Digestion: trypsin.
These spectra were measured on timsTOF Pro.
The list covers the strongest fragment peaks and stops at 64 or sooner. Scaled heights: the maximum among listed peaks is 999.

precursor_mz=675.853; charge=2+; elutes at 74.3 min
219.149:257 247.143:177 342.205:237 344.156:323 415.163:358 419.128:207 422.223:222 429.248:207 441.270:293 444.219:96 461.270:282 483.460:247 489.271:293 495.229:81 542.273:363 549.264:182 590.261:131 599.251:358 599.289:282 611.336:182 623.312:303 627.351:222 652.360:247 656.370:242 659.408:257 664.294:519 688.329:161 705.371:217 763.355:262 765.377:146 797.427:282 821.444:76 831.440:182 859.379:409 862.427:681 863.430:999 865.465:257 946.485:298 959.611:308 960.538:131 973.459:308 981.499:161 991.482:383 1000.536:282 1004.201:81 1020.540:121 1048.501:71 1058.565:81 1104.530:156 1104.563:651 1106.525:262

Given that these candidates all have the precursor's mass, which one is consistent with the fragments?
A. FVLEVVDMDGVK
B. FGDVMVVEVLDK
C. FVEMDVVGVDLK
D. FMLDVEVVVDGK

A; FVLEVVDMDGVK.

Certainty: 99%
Matched peaks:
219.149 → a2
247.143 → b2
441.270 → internal VLEV
461.270 → a4
489.271 → b4
549.264 → y5
664.294 → y6
763.355 → y7
862.427 → y8
973.459 → y9-H2O
991.482 → y9
1048.501 → b9
1104.563 → y10